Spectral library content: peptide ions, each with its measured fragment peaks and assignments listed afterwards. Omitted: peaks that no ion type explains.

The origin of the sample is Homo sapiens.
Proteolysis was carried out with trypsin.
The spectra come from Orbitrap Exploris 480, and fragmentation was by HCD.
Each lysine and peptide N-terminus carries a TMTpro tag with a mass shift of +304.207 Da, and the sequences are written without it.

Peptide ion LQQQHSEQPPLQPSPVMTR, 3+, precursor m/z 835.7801
1566.797 : 13% (y14)
1333.693 : 10% (y12-NH3)
1222.661 : 80% (y11)
1205.635 : 14% (y11-NH3)
1125.608 : 41% (y10)
1028.557 : 12% (y9)
915.474 : 13% (y8)
898.446 : 10% (y8-NH3)
802.474 : 61% (b4)
787.413 : 83% (y7)
774.480 : 13% (a4)
770.386 : 10% (y7-NH3)
674.415 : 38% (b3)
642.337 : 18% (b8^2+)
611.834 : 19% (y11^2+)
603.328 : 14% (y5)
578.307 : 14% (b7^2+)
569.302 : 12% (b7-H2O^2+)
546.357 : 39% (b2)
513.786 : 25% (b6^2+)
504.781 : 18% (b6-H2O^2+)
470.270 : 20% (b5^2+)
436.255 : 23% (int. QPPL)
418.299 : 38% (b1)
390.304 : 11% (a1)
339.203 : 11% (int. PLQ)
308.197 : 11% (int. PPL)
305.214 : 14% (cleaved tag)
225.098 : 13% (int. HS)
175.119 : 24% (y1)
110.071 : 100% (Imm-H)
Assignment confidence: firm, 99%

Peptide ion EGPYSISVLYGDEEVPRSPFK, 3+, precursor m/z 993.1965
2027.081 : 32% (y15)
1840.973 : 53% (y13)
1727.886 : 43% (y12)
1564.828 : 40% (y11)
1392.781 : 24% (y9)
1250.695 : 25% (b9)
1119.604 : 25% (b8-H2O)
1038.543 : 26% (b7)
1035.628 : 36% (y6)
1020.534 : 25% (b7-H2O)
1018.602 : 24% (y6-NH3)
951.508 : 31% (b6)
838.426 : 44% (b5)
751.394 : 46% (b4)
695.441 : 35% (y3)
491.278 : 75% (b2)
451.320 : 84% (y1)
434.257 : 100% (b1)
406.261 : 22% (a1)
305.214 : 67% (cleaved tag)
155.082 : 27% (int. GP)
136.076 : 52% (Imm-Y)
120.081 : 28% (Imm-F)
Assignment confidence: firm, 99%